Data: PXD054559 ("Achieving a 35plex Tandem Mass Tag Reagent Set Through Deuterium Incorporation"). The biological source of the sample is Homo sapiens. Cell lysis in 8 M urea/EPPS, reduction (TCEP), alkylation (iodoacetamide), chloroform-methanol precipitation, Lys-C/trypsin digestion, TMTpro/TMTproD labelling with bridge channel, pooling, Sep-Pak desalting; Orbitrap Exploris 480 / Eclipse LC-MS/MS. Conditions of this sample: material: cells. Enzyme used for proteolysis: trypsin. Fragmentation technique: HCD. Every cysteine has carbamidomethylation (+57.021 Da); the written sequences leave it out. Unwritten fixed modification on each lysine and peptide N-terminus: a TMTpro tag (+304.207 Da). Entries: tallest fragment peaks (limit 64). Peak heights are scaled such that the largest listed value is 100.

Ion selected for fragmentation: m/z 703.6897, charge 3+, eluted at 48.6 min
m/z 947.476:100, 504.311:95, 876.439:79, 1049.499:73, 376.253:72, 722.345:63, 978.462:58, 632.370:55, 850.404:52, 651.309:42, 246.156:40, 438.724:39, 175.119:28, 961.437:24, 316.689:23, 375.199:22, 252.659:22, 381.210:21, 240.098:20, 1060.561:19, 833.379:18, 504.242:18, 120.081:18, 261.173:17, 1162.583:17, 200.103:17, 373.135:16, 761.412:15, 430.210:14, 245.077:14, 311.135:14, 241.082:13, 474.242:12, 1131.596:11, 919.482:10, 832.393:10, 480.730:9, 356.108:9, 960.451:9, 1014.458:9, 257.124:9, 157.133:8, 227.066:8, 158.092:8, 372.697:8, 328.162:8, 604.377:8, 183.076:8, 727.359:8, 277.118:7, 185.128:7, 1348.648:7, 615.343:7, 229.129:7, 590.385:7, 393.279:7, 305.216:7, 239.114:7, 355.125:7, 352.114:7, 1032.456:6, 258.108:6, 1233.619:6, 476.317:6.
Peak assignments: [(175.119, "y1+"), (246.156, "y2+"), (375.199, "y3+"), (504.242, "y4+"), (651.309, "y5+"), (722.345, "y6+"), (850.404, "y7+"), (978.462, "y8+"), (1049.499, "y9+"), (1162.583, "y10+"), (1233.619, "y11+"), (1348.648, "y12+"), (376.253, "b1+"), (504.311, "b2+"), (632.370, "b3+"), (761.412, "b4+"), (876.439, "b5+"), (947.476, "b6+"), (1060.561, "b7+"), (1131.596, "b8+"), (158.092, "y1-NH3+"), (229.129, "y2-NH3+"), (832.393, "y7-H2O+"), (833.379, "y7-NH3+"), (960.451, "y8-H2O+"), (961.437, "y8-NH3+"), (480.730, "y8-H2O++"), (615.343, "b3-NH3+"), (476.317, "a2+"), (604.377, "a3+"), (919.482, "a6+"), (157.133, "int. AL-CO"), (185.128, "int. AL"), (200.103, "int. AQ"), (227.066, "int. ED-H2O"), (240.098, "int. QE-H2O"), (245.077, "int. ED"), (257.124, "int. QQ"), (258.108, "int. QE"), (277.118, "int. FE"), (328.162, "int. AQQ"), (355.125, "int. QED-H2O"), (373.135, "int. QED"), (120.081, "Imm-F"), (305.216, "whole tag")]
Sequence: AQQEDALAQQAFEEAR [99%]
Elemental formula: C83[13C]7H142N24[15N]2O32 | Calculated mass: 2108.0459 Da | Source protein: Core-binding factor subunit beta (CBFB, Q13951) | Residues: 132-147